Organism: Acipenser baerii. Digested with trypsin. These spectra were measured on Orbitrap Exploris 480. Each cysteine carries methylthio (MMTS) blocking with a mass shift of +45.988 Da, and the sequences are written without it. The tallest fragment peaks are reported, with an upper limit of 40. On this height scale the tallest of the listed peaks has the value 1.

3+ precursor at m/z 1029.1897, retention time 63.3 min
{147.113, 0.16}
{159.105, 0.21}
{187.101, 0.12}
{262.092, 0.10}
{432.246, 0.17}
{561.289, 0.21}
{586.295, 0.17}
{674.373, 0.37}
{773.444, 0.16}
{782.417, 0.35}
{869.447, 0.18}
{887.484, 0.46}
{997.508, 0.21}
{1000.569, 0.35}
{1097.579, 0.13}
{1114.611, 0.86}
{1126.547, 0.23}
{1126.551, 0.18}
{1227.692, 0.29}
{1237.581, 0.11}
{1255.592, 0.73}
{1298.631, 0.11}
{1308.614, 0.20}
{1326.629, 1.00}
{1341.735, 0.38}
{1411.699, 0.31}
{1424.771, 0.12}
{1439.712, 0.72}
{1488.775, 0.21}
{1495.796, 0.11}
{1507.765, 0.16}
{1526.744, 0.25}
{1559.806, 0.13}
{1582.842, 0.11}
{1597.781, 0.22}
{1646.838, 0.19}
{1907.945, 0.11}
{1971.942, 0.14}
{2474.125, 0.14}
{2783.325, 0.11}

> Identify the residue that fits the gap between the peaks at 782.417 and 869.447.
The gap equals 87.030 and corresponds to serine (S), which has a residue mass of 87.032.

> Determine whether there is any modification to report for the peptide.
Yes. To report: oxidation on M16.

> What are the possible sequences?
SVQDRPVSQEEALSAM[Oxidation]NLNLNVLEDAVK, very strong, 99%

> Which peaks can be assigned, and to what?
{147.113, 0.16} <y1>
{159.105, 0.21} <unknown>
{187.101, 0.12} <unknown>
{262.092, 0.10} <unknown>
{432.246, 0.17} <y4>
{561.289, 0.21} <y5>
{586.295, 0.17} <b5>
{674.373, 0.37} <y6>
{773.444, 0.16} <y7>
{782.417, 0.35} <b7>
{869.447, 0.18} <b8>
{887.484, 0.46} <y8>
{997.508, 0.21} <b9>
{1000.569, 0.35} <y9>
{1097.579, 0.13} <y10-NH3>
{1114.611, 0.86} <y10>
{1126.547, 0.23} <b10>
{1126.551, 0.18} <unknown>
{1227.692, 0.29} <y11>
{1237.581, 0.11} <b11-H2O>
{1255.592, 0.73} <b11>
{1298.631, 0.11} <a12>
{1308.614, 0.20} <b12-H2O>
{1326.629, 1.00} <b12>
{1341.735, 0.38} <y12>
{1411.699, 0.31} <unknown>
{1424.771, 0.12} <y13-CH4SO>
{1439.712, 0.72} <b13>
{1488.775, 0.21} <y13>
{1495.796, 0.11} <unknown>
{1507.765, 0.16} <unknown>
{1526.744, 0.25} <b14>
{1559.806, 0.13} <y14>
{1582.842, 0.11} <y15-CH4SO>
{1597.781, 0.22} <b15>
{1646.838, 0.19} <y15>
{1907.945, 0.11} <b18-CH4SO>
{1971.942, 0.14} <b18>
{2474.125, 0.14} <unknown>
{2783.325, 0.11} <unknown>

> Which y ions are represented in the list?
y1, y4, y5, y6, y7, y8, y9, y10, y11, y12, y13, y14 and y15.